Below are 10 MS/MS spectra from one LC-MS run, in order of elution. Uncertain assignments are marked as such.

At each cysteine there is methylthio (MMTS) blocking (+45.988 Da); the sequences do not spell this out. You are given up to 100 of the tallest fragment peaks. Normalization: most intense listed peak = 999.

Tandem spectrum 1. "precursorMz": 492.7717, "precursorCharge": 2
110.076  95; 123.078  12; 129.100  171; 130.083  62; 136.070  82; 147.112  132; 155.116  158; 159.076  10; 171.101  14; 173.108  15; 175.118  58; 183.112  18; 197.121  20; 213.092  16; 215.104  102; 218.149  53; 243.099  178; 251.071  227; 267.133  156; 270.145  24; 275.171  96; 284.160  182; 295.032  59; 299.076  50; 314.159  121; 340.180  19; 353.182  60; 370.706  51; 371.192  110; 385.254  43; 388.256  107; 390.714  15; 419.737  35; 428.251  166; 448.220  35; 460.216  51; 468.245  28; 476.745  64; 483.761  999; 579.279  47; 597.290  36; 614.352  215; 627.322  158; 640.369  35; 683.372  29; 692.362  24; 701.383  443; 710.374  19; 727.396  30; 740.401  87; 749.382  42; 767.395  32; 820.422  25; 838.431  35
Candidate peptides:
#1 [Delta:H(2)C(2)]-EKSPELGAK	85%
#2 something unlisted	15%
Calculated mass: 983.5288 Da; Precursor error: +0.1 ppm; From protein: Fatty-acid and retinol-binding protein 1 (HPBE_LOCUS23575, A0A183GLK6); Organism: Heligmosomoides polygyrus; Order taken from the database: E1-K2
Annotated peaks: 147.11 is y1, 218.15 is y2, 267.13 is b2-NH3, 275.17 is y3, 284.16 is b2, 353.18 is b3-H2O, 371.19 is b3, 388.26 is y4, 468.25 is b4, 483.76 is precursor-H2O²⁺, 579.28 is b5-H2O, 597.29 is b5, 614.35 is y6, 683.37 is y7-H2O, 692.36 is b6-H2O, 701.38 is y7, 710.37 is b6, 749.38 is b7-H2O, 767.40 is b7, 820.42 is b8-H2O, 838.43 is b8

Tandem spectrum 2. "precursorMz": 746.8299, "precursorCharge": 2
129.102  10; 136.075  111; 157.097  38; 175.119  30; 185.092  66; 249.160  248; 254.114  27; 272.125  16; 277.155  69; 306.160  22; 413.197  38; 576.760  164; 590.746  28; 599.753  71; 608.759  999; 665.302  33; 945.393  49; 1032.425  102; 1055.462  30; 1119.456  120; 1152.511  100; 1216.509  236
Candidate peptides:
#1 YLPSSSNM[Oxidation]QYMR	95%
Calculated mass: 1491.6486 Da; Precursor error: -2.3 ppm; Order taken from the database: S6-Y10
Annotated peaks: 136.08 is Y immonium, 157.10 is int PS-CO, 175.12 is y1, 185.09 is int PS, 249.16 is a2, 254.11 is int PSS-H2O, 272.13 is int PSS, 277.16 is b2, 306.16 is y2, 576.76 is y10-CH4SO²⁺, 599.75 is y10-H2O²⁺, 608.76 is y10²⁺, 665.30 is y11²⁺, 945.39 is y7, 1032.43 is y8, 1055.46 is y9-CH4SO, 1119.46 is y9, 1152.51 is y10-CH4SO, 1216.51 is y10

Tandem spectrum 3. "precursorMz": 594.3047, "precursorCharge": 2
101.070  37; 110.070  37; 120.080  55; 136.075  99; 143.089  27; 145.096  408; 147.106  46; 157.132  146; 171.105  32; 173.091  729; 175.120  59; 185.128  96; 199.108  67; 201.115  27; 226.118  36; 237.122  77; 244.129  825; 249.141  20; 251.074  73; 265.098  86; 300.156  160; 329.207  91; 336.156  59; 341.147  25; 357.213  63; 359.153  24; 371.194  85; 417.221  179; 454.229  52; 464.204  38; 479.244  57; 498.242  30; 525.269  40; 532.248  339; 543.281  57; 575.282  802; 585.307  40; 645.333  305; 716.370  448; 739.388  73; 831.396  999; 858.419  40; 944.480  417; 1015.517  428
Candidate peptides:
#1 TAALDAIN[Deamidated]QNR	95%
Calculated mass: 1186.5942 Da; Precursor error: +0.5 ppm; From protein: Venom allergen/ancylostoma secreted protein-like 1 isoform 4 (G4XWW6); Organism: Heligmosomoides polygyrus; Order taken from the database: T1-A2, Q9-N10
Annotated peaks: 101.07 is Q immonium, 145.10 is a2, 157.13 is int AL-CO, 173.09 is b2, 175.12 is y1, 185.13 is int AL, 226.12 is b3-H2O, 244.13 is b3, 300.16 is int ALD, 357.21 is b4, 371.19 is int AALD, 417.22 is y3, 454.23 is b5-H2O, 525.27 is b6-H2O, 532.25 is y4, 543.28 is b6, 645.33 is y5, 716.37 is y6, 831.40 is y7, 944.48 is y8, 1015.52 is y9

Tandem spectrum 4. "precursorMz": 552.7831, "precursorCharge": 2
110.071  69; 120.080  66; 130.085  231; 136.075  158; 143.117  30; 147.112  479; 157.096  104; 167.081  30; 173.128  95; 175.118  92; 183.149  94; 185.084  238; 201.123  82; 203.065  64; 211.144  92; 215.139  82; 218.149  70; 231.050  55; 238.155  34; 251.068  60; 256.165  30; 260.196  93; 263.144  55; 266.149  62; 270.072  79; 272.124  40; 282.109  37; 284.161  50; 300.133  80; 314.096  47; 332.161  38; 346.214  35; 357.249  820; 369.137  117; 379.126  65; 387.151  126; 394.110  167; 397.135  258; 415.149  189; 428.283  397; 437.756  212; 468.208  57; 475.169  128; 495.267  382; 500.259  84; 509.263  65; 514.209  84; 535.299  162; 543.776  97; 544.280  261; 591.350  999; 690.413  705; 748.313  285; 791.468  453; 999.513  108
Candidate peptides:
#1 DDT[Dehydrated]TVYAPIK	65%
#2 DD[Dehydrated]TTVYAPIK	10%
#3 D[Dehydrated]DTTVYAPIK	10%
Too few site-determining ions to place the modification firmly.
From protein: Col_cuticle_N domain-containing protein (HPBE_LOCUS9890, A0A183FQ99); Organism: Heligmosomoides polygyrus
Annotated peaks for the leading candidate: 130.09 is y1-NH3, 136.08 is Y immonium, 147.11 is y1, 173.13 is int TV-CO, 183.15 is int PI-CO, 201.12 is int TV, 203.07 is a2, 211.14 is int PI, 260.20 is y2, 266.15 is int T[Dehydrated]TV-H2O, 284.16 is int T[Dehydrated]TV, 314.10 is b3, 332.16 is int YAP, 357.25 is y3, 387.15 is a4, 397.14 is b4-H2O, 415.15 is b4, 428.28 is y4, 437.76 is y8²⁺, 495.27 is y9²⁺, 514.21 is b5, 543.78 is precursor-H2O²⁺, 591.35 is y5, 690.41 is y6, 748.31 is b7, 791.47 is y7

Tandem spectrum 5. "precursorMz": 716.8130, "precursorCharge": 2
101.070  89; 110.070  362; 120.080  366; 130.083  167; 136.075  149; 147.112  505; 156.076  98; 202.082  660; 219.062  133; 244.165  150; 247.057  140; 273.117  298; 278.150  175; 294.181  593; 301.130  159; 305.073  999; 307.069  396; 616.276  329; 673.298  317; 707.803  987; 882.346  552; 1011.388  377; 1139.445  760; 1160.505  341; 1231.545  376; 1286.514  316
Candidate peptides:
#1 SNAEETLDEQFK with a sodium ion in place of a proton (+21.982 Da) (unlocalised)	90%
Annotated peaks: 101.07 is Q immonium, 120.08 is F immonium, 147.11 is y1, 202.08 is b2, 273.12 is b3, 294.18 is y2, 616.28 is y10²⁺, 673.30 is y11²⁺, 707.80 is precursor-H2O²⁺, 882.35 is b8, 1011.39 is b9, 1139.45 is b10, 1160.51 is y9, 1231.55 is y10, 1286.51 is b11

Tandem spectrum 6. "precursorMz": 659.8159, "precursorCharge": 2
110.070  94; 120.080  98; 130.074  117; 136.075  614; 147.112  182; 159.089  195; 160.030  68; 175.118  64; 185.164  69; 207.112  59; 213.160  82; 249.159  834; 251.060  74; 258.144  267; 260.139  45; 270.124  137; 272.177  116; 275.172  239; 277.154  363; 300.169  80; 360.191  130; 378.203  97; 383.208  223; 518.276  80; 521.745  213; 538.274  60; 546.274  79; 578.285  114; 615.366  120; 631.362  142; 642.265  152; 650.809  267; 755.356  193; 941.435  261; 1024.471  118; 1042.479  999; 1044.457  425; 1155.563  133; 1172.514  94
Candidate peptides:
#1 YLTWLTDEQK, carrying a sodium ion in place of a proton (+21.982 Da) at an undetermined site	90%
From protein: F-BAR domain-containing protein (HPBE_LOCUS9834, A0A3P7ZEG5); Organism: Heligmosomoides polygyrus
Annotated peaks: 136.08 is Y immonium, 147.11 is y1, 159.09 is W immonium, 249.16 is a2, 258.14 is y2-NH3, 272.18 is int WL-CO, 275.17 is y2, 277.15 is b2, 300.17 is int WL, 360.19 is b3-H2O, 378.20 is b3, 521.75 is y8²⁺, 546.27 is b4-H2O, 578.29 is y9²⁺, 642.27 is y5, 650.81 is precursor-H2O²⁺, 755.36 is y6, 941.44 is y7, 1024.47 is y8-H2O, 1042.48 is y8, 1044.46 is b8, 1155.56 is y9, 1172.51 is b9

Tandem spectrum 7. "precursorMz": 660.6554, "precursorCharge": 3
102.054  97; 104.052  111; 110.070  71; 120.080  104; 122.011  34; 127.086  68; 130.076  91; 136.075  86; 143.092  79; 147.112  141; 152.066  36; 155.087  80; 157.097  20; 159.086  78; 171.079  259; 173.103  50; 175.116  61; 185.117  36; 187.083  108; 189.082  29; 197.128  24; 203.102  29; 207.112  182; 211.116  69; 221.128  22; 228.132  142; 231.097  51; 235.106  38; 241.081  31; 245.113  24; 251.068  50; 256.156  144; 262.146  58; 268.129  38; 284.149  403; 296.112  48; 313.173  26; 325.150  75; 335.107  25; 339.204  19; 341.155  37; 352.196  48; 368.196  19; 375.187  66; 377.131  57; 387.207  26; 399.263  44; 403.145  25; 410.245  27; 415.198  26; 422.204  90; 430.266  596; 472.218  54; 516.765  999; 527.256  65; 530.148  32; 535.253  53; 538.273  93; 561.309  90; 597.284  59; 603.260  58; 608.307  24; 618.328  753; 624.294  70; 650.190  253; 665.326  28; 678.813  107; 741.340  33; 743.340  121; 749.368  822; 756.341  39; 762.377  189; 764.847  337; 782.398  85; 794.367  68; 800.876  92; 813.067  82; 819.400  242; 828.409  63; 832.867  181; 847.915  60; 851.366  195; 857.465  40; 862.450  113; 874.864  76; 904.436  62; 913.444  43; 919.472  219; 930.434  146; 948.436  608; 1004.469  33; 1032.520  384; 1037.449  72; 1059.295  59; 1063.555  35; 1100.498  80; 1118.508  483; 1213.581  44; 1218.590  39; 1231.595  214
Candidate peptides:
#1 GPP[Oxidation]GPP[Oxidation]GGLGEP[Oxidation]GLMGMP[Oxidation]GLK	65%
#2 GP[Oxidation]PGPP[Oxidation]GGLGEP[Oxidation]GLMGMP[Oxidation]GLK	5%
#3 something unlisted	30%
Too few site-determining ions to place the modification firmly.
Annotated peaks for the leading candidate: 102.05 is E immonium, 104.05 is M immonium, 127.09 is a2, 147.11 is y1, 228.13 is int GGL, 268.13 is b3, 325.15 is b4, 375.19 is y7²⁺, 415.20 is int P[Oxidation]GLM, 422.20 is b5, 430.27 is y4, 516.77 is y10²⁺, 535.25 is b6, 561.31 is y5, 603.26 is int P[Oxidation]GLMGM, 618.33 is y6, 749.37 is y7, 762.38 is b9, 819.40 is b10, 828.41 is y17²⁺, 847.92 is y18-H2O²⁺, 862.45 is y8, 904.44 is y19-H2O²⁺, 913.44 is y19²⁺, 919.47 is y9, 930.43 is b11-H2O, 948.44 is b11, 1032.52 is y10, 1100.50 is b13-H2O, 1118.51 is b13, 1213.58 is b14-H2O, 1218.59 is y12, 1231.60 is b14

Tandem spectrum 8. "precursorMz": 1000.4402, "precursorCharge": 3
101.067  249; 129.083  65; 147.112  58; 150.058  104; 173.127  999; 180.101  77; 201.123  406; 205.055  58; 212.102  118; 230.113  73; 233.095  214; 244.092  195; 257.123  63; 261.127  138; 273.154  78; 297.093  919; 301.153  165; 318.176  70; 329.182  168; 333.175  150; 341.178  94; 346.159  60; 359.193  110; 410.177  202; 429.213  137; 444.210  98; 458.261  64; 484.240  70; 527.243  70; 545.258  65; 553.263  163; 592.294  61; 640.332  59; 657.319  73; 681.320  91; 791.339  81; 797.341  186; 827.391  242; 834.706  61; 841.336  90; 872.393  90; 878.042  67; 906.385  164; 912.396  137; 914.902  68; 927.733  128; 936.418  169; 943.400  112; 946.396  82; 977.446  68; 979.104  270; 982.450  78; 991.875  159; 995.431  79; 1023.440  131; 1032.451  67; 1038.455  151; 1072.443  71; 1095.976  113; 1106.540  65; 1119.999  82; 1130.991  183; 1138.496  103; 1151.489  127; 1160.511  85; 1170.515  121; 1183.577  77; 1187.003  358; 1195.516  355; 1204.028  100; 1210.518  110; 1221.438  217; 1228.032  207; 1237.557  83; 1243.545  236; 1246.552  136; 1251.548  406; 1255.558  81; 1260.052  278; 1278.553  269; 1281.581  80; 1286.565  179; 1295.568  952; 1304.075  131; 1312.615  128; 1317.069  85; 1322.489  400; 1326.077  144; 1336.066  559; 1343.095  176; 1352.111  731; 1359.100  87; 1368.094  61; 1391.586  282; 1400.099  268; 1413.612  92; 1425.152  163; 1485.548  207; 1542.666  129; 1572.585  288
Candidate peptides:
#1 SLQDTDTYAIFHSSGTDSHPDGSVALM[Oxidation]M	80%
#2 SLQDTDTYAIFHSSGTDSHPDGSVALMM[Oxidation]	20%
Too few site-determining ions to place the modification firmly.
From protein: Sushi domain-containing protein (HPBE_LOCUS4313, A0A183FDI6); Organism: Heligmosomoides polygyrus
Annotated peaks for the leading candidate: 150.06 is y1, 173.13 is a2, 201.12 is b2, 233.10 is y2-CH4SO, 244.09 is int QD, 261.13 is int LM[Oxidation], 297.09 is y2, 329.18 is b3, 410.18 is y3, 444.21 is b4, 527.24 is b5-H2O, 545.26 is b5, 906.39 is b8-H2O, 936.42 is y9, 946.40 is y18²⁺, 979.10 is precursor-CH4SO³⁺, 995.43 is b9, 1023.44 is b19-H2O²⁺, 1032.45 is b19²⁺, 1038.46 is y20²⁺, 1120.00 is y21²⁺, 1138.50 is b21²⁺, 1160.51 is y11, 1170.52 is y22²⁺, 1210.52 is b23²⁺, 1228.03 is y23²⁺, 1246.55 is y24-CH4SO²⁺, 1251.55 is b24-NH3²⁺, 1260.05 is b24²⁺, 1278.55 is y24²⁺, 1286.57 is b25-H2O²⁺, 1295.57 is b25²⁺, 1304.08 is y25-CH4SO²⁺, 1336.07 is y25²⁺, 1343.10 is b26-H2O²⁺, 1352.11 is b26²⁺, 1368.09 is y26-CH4SO²⁺, 1391.59 is y26-NH3²⁺, 1400.10 is y26²⁺

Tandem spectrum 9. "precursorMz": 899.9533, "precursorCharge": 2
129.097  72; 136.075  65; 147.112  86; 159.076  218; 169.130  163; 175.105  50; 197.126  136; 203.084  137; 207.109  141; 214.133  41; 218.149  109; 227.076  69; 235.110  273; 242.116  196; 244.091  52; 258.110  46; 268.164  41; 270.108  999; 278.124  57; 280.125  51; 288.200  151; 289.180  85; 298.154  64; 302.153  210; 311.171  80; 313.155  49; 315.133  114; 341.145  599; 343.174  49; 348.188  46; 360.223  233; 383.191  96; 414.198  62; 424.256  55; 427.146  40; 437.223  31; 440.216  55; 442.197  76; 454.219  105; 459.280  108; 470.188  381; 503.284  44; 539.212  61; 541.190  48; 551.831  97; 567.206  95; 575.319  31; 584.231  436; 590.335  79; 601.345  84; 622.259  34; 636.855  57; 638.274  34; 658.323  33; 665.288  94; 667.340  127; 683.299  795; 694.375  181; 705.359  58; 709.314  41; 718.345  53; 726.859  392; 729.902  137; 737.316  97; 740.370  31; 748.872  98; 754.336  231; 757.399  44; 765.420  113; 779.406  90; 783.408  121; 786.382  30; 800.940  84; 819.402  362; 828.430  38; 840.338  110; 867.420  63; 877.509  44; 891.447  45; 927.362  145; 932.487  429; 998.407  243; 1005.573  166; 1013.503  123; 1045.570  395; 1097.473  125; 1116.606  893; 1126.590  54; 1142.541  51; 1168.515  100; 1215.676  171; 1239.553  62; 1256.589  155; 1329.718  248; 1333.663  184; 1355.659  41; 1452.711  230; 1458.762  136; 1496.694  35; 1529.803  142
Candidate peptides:
#1 [Delta:H(2)C(2)]-DQAENVALINDMVAAAK	90%
Calculated mass: 1797.8931 Da; Precursor error: -0.6 ppm; From protein: Lysozyme-1 (lys-1, G3C8W1); Organism: Heligmosomoides polygyrus; Order taken from the database: D1-Q2, M12-V13
Annotated peaks: 147.11 is y1, 218.15 is y2, 242.12 is a2, 244.09 is int EN, 270.11 is b2, 302.15 is int MVA, 341.15 is b3, 360.22 is y4, 414.20 is int AENV, 470.19 is b4, 567.21 is b5-NH3, 584.23 is b5, 590.34 is y6, 665.29 is b6-H2O, 683.30 is b6, 705.36 is y7, 737.32 is b7-NH3, 754.34 is b7, 819.40 is y8, 867.42 is b8, 891.45 is precursor-NH3²⁺, 932.49 is y9, 1045.57 is y10, 1116.61 is y11, 1215.68 is y12, 1329.72 is y13, 1458.76 is y14, 1529.80 is y15

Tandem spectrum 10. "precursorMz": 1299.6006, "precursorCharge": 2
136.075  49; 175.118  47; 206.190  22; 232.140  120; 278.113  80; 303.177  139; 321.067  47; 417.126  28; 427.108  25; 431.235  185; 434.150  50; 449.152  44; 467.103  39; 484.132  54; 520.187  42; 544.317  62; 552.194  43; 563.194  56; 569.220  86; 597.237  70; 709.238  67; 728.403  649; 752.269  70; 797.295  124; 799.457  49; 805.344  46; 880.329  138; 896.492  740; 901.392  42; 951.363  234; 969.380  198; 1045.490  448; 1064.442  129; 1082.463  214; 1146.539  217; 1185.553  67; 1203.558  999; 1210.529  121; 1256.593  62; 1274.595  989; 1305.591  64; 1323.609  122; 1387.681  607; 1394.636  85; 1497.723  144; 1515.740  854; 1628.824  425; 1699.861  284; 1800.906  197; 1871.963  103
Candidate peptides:
#1 YNCGLEATAIQLAGTCPAPSIQAGR at M+1	99%
Calculated mass: 2596.1906 Da; From protein: SCP domain-containing protein (HPBE_LOCUS4591, A0A3P7XU79); Organism: Heligmosomoides polygyrus; Order taken from the database: Y1-N2, L5-A7, P17-A18, P19-S20
Annotated peaks: 136.08 is Y immonium, 175.12 is y1, 232.14 is y2, 278.11 is b2, 303.18 is y3, 321.07 is int NCG, 427.11 is b3, 431.24 is y4, 434.15 is int NCGL, 449.15 is int CGLE, 467.10 is b4-NH3, 484.13 is b4, 544.32 is y5, 709.24 is b6-NH3, 728.40 is y7, 797.30 is b7, 880.33 is b8-H2O, 896.49 is y9, 951.36 is b9-H2O, 969.38 is b9, 1045.49 is y10, 1082.46 is b10, 1146.54 is y11, 1185.55 is y12-H2O, 1203.56 is y12, 1210.53 is b11, 1256.59 is y13-H2O, 1274.60 is y13, 1305.59 is b12-H2O, 1323.61 is b12, 1387.68 is y14, 1394.64 is b13, 1497.72 is y15-H2O, 1515.74 is y15, 1628.82 is y16, 1699.86 is y17, 1800.91 is y18

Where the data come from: Sample species: Heligmosomoides polygyrus bakeri. The sample: material: excretory-secretory products; time: L4 stage (6 days post infection). Proteins were digested with trypsin. Data were collected on LTQ Orbitrap Elite.